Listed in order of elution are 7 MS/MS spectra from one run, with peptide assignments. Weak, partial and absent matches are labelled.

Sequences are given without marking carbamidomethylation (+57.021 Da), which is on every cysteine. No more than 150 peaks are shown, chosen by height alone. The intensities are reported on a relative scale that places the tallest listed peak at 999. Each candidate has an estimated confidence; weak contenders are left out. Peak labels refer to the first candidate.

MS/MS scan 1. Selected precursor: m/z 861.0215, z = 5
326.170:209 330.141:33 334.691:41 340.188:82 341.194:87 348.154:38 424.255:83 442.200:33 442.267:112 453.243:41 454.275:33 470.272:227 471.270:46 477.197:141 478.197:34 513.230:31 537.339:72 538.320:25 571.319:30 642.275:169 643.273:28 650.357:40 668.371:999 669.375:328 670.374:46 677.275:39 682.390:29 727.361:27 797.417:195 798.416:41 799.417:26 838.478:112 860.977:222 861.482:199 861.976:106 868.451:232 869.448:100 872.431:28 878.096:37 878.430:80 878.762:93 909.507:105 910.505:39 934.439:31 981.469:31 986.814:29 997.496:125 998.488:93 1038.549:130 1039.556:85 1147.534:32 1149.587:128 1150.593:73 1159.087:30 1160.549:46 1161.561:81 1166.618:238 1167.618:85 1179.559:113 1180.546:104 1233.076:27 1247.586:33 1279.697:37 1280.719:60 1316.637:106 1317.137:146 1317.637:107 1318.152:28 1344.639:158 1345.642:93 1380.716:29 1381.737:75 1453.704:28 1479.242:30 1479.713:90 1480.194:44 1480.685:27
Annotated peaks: y6-NH3++ at 326.170; y6++ at 334.691; internal-PLE at 340.188; internal-PSY at 348.154; internal-KPTP at 424.255; b4 at 442.200; y4-NH3 at 453.243; y4 at 470.272; internal-EPSY at 477.197; internal-EPSY isotope at 478.197; b5 at 513.230; y5 at 571.319; b6 at 642.275; b6 isotope at 643.273; y6-H2O at 650.357; y6 at 668.371; y6 isotope at 669.375; y6 2nd isotope at 670.374; internal-PSYEAE at 677.275; y7 at 797.417; y7 isotope at 798.416; y7 2nd isotope at 799.417; y8 at 868.451; y8 isotope at 869.448; b24+++ at 878.096; b24+++ isotope at 878.430; b24+++ 2nd isotope at 878.762; b17++ at 934.439; b9 at 981.469; y9 at 997.496; b21-H2O++ at 1159.087; y10 at 1160.549; b11-H2O at 1161.561; b11 at 1179.559; y11 at 1247.586; b24++ at 1316.637; b24++ isotope at 1317.137; b24++ 2nd isotope at 1317.637; y12 at 1344.639; y12 isotope at 1345.642; b27++ at 1479.242
Proposed sequence: TPDQAEPNKPTPPTYETEKPLEPAPVEPSYEAEPTPPTR 0.90
Mods: none
Error: +0.3 ppm
Bonds covered: 16 of 38
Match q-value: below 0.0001
Measured neutral mass: 4300.071 Da
Likely also present: LINTIQEAGVEVIHGK (2+), giving y3 at 341.194; b4 at 442.267; y4 at 454.275; y6 at 682.390; y8 at 838.478; y11 at 1166.618; y12 at 1279.697

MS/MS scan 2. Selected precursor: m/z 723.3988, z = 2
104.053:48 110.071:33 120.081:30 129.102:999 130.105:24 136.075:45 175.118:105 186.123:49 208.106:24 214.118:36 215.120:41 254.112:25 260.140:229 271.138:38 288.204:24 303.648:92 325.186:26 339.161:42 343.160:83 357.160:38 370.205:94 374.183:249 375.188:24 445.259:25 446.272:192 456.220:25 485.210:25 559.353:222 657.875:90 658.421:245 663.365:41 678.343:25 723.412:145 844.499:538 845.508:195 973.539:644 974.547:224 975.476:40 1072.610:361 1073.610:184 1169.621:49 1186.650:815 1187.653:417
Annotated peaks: imm. M at 104.053; y1 at 175.118; internal-NV-CO at 186.123; internal-NV at 214.118; b2 at 260.140; y2 at 288.204; internal-NVE at 343.160; b3-NH3 at 357.160; b3 at 374.183; b3 isotope at 375.188; y4 at 446.272; b4-NH3 at 456.220; y5 at 559.353; y11++ at 657.875; y6 at 658.421; y7 at 844.499; y7 isotope at 845.508; y8 at 973.539; y8 isotope at 974.547; y9 at 1072.610; y9 isotope at 1073.610; y10-NH3 at 1169.621; y10 at 1186.650; y10 isotope at 1187.653
Proposed sequence: MKNVEWVIGTLR 0.99
Mods: none
Error: -2.1 ppm
Bonds covered: 10 of 11
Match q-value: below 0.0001
Protein match: NAD(P)H-dependent oxidoreductase (IGS65_002795, A0AAX1K3Y3)
Measured neutral mass: 1444.783 Da

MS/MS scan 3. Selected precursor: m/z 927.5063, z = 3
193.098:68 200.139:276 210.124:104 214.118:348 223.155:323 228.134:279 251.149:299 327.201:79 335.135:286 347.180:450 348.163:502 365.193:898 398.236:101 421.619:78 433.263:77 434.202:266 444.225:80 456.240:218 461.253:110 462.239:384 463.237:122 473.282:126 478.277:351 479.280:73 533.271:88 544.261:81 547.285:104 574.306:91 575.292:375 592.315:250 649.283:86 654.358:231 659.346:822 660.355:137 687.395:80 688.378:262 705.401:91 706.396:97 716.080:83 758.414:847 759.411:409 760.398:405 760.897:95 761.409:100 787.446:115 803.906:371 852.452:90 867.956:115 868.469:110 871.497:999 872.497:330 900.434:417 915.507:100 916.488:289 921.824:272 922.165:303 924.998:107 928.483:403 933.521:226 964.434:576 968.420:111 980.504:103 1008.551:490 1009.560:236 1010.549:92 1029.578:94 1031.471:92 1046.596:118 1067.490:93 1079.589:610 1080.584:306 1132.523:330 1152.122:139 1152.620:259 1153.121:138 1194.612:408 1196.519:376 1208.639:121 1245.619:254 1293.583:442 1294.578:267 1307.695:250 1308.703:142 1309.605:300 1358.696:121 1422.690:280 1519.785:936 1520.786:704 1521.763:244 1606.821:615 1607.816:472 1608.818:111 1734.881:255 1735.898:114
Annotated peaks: a2 at 200.139; b2-H2O at 210.124; internal-HI-CO at 223.155; b2 at 228.134; internal-HI at 251.149; internal-NIV at 327.201; b3-H2O at 347.180; b3-NH3 at 348.163; b3 at 365.193; b4-NH3 at 461.253; y4 at 473.282; b4 at 478.277; b4 isotope at 479.280; b5-H2O at 574.306; b5-NH3 at 575.292; b5 at 592.315; y12++ at 654.358; y6 at 659.346; y6 isotope at 660.355; b6-H2O at 687.395; b6-NH3 at 688.378; b6 at 705.401; y7 at 758.414; y7 isotope at 759.411; y14++ at 760.398; y14++ isotope at 760.897; b7-NH3 at 787.446; y15++ at 803.906; y16++ at 867.956; y8 at 871.497; y8 isotope at 872.497; b8-H2O at 915.507; b8-NH3 at 916.488; precursor-NH3+++ at 921.824; precursor-NH3+++ isotope at 922.165; b8 at 933.521; y18-NH3++ at 980.504; y9 at 1008.551; y9 isotope at 1009.560; b9-NH3 at 1029.578; b9 at 1046.596; y10 at 1079.589; y10 isotope at 1080.584; y21++ at 1152.122; y21++ isotope at 1152.620; y21++ 2nd isotope at 1153.121; y11 at 1194.612; y22++ at 1208.639; y12 at 1307.695; y12 isotope at 1308.703; y14 at 1519.785; y14 isotope at 1520.786; y15 at 1606.821; y15 isotope at 1607.816; y15 2nd isotope at 1608.818; y16 at 1734.881; y16 isotope at 1735.898
Proposed sequence: QVHINIVEIKSPDLDAHLVGENIAR 0.99
Mods: none
Error: -0.4 ppm
Bonds covered: 17 of 24
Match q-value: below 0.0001
Protein match: Small ribosomal subunit protein uS3 (rpsC, P59186)
Measured neutral mass: 2779.497 Da

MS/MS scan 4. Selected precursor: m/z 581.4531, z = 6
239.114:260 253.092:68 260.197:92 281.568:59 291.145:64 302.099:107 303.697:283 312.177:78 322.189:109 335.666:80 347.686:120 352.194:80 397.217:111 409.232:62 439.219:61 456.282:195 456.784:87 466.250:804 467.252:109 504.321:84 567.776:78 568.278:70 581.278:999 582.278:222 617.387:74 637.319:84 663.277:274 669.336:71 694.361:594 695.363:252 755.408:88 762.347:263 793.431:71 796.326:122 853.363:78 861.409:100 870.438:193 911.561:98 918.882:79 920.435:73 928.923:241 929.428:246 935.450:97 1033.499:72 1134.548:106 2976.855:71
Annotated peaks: y5++ at 291.145; y2 at 312.177; b3 at 322.189; y6++ at 347.686; y7++ at 397.217; y3 at 409.232; y4 at 466.250; y4 isotope at 467.252; y6 at 694.361; y6 isotope at 695.363; y7 at 793.431
Proposed sequence: ALHDNFSIKEGLM(ox)TTIHAYTGDQMVLDGPHR 0.50 / ALHDNFSIKEGLMTTIHAYTGDQM(ox)VLDGPHR 0.10 / something else 0.40
These differ only in where the modification sits.
Measured neutral mass: 3482.675 Da

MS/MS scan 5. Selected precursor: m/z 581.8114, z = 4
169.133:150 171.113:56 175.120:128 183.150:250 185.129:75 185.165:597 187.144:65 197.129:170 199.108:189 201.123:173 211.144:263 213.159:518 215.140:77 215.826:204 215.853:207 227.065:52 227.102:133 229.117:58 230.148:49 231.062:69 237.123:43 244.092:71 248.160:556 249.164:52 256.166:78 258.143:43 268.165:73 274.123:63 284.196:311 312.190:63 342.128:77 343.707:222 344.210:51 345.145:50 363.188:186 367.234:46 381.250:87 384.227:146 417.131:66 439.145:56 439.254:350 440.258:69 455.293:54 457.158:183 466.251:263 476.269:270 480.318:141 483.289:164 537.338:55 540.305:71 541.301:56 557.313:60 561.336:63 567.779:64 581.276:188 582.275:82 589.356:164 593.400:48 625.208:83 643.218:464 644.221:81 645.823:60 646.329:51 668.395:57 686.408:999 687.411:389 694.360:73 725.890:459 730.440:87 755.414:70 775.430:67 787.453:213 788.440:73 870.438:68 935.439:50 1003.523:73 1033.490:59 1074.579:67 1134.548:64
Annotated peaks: internal-IG at 171.113; internal-PL-CO at 183.150; internal-LA at 185.129; a2 at 185.165; internal-LT-CO at 187.144; internal-LT-H2O at 197.129; internal-TP at 199.108; internal-DI-CO at 201.123; internal-PL at 211.144; b2 at 213.159; internal-LT at 215.140; internal-PE at 227.102; internal-DI at 229.117; y2-H2O at 230.148; internal-DD at 231.062; y2 at 248.160; y2 isotope at 249.164; b3 at 284.196; internal-ITP at 312.190; internal-PED at 342.128; y6++ at 343.707; y6++ isotope at 344.210; y3 at 363.188; internal-PLID at 439.254; internal-PLID isotope at 440.258; internal-PEDD at 457.158; y4 at 476.269; b5-H2O at 480.318; internal-PLIDT at 540.305; y5 at 589.356; b6-H2O at 593.400; internal-PEDDAD at 643.218; internal-PEDDAD isotope at 644.221; y6-H2O at 668.395; y6 at 686.408; y6 isotope at 687.411; y7 at 787.453
Proposed sequence: VLALTIGNPEDDADITPLIDTK 0.90
Mods: none
Error: +0.3 ppm
Bonds covered: 8 of 21
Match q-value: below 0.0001
Protein match: NADP-dependent glyceraldehyde-3-phosphate dehydrogenase (gapN, Q59931)
Measured neutral mass: 2323.216 Da

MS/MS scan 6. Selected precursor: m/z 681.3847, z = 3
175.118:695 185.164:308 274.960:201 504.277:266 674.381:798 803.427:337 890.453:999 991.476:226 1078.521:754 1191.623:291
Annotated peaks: y1 at 175.118; a2 at 185.164; y4 at 504.277; y6 at 674.381; y7 at 803.427; y8 at 890.453; y10 at 1078.521; y11 at 1191.623
Proposed sequence: VLNGLGIAIISTSEGLLTDR 0.90
Mods: none
Error: -4.7 ppm
Bonds covered: 7 of 19
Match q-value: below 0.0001
Protein match: Small ribosomal subunit protein uS8 (rpsH, Q8DS27)
Measured neutral mass: 2041.132 Da

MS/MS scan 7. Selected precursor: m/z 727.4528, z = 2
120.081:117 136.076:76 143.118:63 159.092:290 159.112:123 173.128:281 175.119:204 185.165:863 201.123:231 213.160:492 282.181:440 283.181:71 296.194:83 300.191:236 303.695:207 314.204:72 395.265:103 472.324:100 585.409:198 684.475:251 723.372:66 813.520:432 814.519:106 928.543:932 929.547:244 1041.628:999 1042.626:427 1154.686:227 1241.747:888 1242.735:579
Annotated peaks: internal-IS-CO at 173.128; y1 at 175.119; a2 at 185.165; internal-IS at 201.123; b2 at 213.160; b3-H2O at 282.181; b3 at 300.191; b4-H2O at 395.265; y4 at 472.324; y5 at 585.409; y6 at 684.475; y7 at 813.520; y7 isotope at 814.519; y8 at 928.543; y8 isotope at 929.547; y9 at 1041.628; y9 isotope at 1042.626; y11 at 1241.747
Proposed sequence: VISILDEVIALIR 0.99
Mods: none
Error: -0.4 ppm
Bonds covered: 9 of 12
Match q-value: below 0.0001
Protein match: DNA topoisomerase 4 subunit A (parC, A0AAX1K3Q6)
Measured neutral mass: 1452.891 Da

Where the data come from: Sample from Streptococcus mutans serotype C. Experimental condition: material: cytoplasmic membrane; medium: Terleckyj defined medium; genotype: srtA deletion. The digestion used trypsin. These spectra were measured on Q Exactive HF.